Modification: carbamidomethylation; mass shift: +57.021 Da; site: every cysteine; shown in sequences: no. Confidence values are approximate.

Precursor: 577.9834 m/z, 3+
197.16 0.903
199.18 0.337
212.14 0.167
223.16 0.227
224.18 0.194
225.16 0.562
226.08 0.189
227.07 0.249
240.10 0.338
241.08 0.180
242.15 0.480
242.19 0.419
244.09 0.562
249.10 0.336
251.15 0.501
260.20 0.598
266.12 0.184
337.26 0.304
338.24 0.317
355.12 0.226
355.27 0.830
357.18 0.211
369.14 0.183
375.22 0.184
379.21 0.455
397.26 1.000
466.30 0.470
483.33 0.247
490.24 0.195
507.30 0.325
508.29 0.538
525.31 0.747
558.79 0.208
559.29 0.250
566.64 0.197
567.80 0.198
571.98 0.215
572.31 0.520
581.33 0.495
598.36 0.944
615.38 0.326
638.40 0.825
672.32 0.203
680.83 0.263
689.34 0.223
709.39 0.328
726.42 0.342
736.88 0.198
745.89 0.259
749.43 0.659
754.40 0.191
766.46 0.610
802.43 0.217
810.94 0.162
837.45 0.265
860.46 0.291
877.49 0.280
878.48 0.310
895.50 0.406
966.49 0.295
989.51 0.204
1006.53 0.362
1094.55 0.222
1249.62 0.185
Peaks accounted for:
y2 +LK: 260.20
y3 +H: 397.26
y4 +Q: 525.31
y5 +I: 638.40
y6 +Q: 766.46
y7 +E: 895.50
y8 +Q[Ammonia-loss]: 1006.53
y9^2 +Q: 567.80
y10 +D: 1249.62
y11^2 +Q: 689.34
y12^2 +I: 745.89
y13^2 +L: 802.43
b2 +KL: 242.19
b3 +I: 355.27
b4 +Q: 483.33
b5 +D: 598.36
b6 +Q: 726.42
b7 +Q[Ammonia-loss]: 837.45
b8 +E: 966.49
b9 +Q: 1094.55
b12^2 +IQH: 736.88
y4-H2O: 507.30
y4-NH3: 508.29
y6-NH3: 749.43
y6-NH3^2: 375.22
y7-H2O: 877.49
y7-NH3: 878.48
y8-NH3: 989.51
y9-H2O^2: 558.79
y9-NH3^2: 559.29
y11-NH3^2: 680.83
b2-H2O: 224.18
b2-NH3: 225.16
b3-H2O: 337.26
b3-NH3: 338.24
b4-NH3: 466.30
b5-NH3: 581.33
b6-NH3: 709.39
precursor-H2O^3: 571.98
precursor-NH3^3: 572.31
int. HL-CO: 223.16
int. QQ[Ammonia-loss]: 240.10
int. Q[Ammonia-loss]E: 241.08
int. IQ: 242.15
int. QD: 244.09
int. HL: 251.15
int. QH: 266.12
int. DQQ[Ammonia-loss]: 355.12
int. IQD: 357.18
int. QQ[Ammonia-loss]E: 369.14
int. IQH: 379.21
Peptide candidates:
1. KLIQDQQ[Ammonia-loss]EQIQHLK [strong]
Modified residues: ammonia loss on Q7
Intensity explained: 84%
Bonds covered: 12 of 13
Species: Homo sapiens

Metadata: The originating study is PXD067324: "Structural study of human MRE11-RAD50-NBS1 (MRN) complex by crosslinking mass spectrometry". The origin of the sample is Homo sapiens. The sample: material: purified recombinant MRN complex with ATM and DNA; strain: Expi293F (expression host); treatment: BS3 crosslinking with 80 bp dsDNA, ATP and ATM; extract: in-gel trypsin digest. The sample was digested using trypsin. Which instrument? Orbitrap Exploris 480. The peak lists were processed by MaxQuant, which moves fragments of known charge to their 1+ m/z.